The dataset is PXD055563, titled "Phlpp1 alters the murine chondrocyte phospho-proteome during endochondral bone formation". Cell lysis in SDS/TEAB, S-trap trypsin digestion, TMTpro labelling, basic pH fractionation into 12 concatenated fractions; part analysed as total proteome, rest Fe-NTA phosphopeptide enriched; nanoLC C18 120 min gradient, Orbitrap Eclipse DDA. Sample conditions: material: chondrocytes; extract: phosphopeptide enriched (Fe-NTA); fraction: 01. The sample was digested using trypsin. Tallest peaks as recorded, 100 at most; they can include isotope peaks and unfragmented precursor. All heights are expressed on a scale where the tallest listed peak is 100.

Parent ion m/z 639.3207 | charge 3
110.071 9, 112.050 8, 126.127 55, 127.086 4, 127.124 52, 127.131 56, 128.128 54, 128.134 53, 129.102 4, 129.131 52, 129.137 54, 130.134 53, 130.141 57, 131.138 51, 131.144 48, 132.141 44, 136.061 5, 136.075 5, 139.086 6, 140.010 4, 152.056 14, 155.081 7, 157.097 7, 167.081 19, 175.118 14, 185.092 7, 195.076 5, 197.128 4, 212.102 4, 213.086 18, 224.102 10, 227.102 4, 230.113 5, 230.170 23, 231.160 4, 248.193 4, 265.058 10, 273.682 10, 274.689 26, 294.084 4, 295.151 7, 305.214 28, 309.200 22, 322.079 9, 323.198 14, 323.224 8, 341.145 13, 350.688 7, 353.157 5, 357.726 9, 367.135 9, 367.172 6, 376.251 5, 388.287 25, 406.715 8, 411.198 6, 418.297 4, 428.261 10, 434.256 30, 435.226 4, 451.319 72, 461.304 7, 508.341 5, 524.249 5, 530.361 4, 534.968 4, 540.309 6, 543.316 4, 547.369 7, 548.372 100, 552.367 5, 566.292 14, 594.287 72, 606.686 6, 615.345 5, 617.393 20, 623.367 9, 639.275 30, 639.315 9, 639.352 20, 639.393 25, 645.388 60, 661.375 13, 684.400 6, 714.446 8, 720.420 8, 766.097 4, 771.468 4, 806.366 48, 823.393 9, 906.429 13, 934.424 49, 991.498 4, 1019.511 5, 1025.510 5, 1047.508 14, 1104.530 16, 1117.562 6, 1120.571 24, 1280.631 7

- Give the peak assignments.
  451.319 [y1 +K(tmtpro)], 548.372 [y2 +P], 274.689 [y2(2+)], 406.715 [y4(2+) +PS(ph)], 435.226 [y5(2+) +G], 434.256 [b1 +(tmtpro)-E], 594.287 [b2 +C(cam)], 806.366 [b4 +PD], 934.424 [b5 +Q], 1047.508 [b6 +L], 1104.530 [b7 +G], 530.361 [y2-H2O], 617.393 [y3-H3PO4], 309.200 [y3-H3PO4(2+)], 714.446 [y4-H3PO4], 357.726 [y4-H3PO4(2+)], 771.468 [y5-H3PO4], 566.292 [a2], 906.429 [a5], 1019.511 [a6], 639.315 [prec(3+)], 127.086 [int. GP-CO], 155.081 [int. GP], 185.092 [int. PD-CO], 213.086 [int. PD], 265.058 [int. PS(ph)], 322.079 [int. GPS(ph)], 341.145 [int. PDQ], 305.214 [tag ion], 126.127 [reporter ion], 127.124 [reporter ion], 127.131 [reporter ion], 128.128 [reporter ion], 128.134 [reporter ion], 129.131 [reporter ion], 129.137 [reporter ion], 130.134 [reporter ion], 130.141 [reporter ion], 131.138 [reporter ion], 131.144 [reporter ion], 132.141 [reporter ion]

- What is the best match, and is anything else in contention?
  (tmtpro)-EC(cam)PDQLGPS(ph)PK(tmtpro)
How sure: firm

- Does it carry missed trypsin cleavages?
  No missed sites.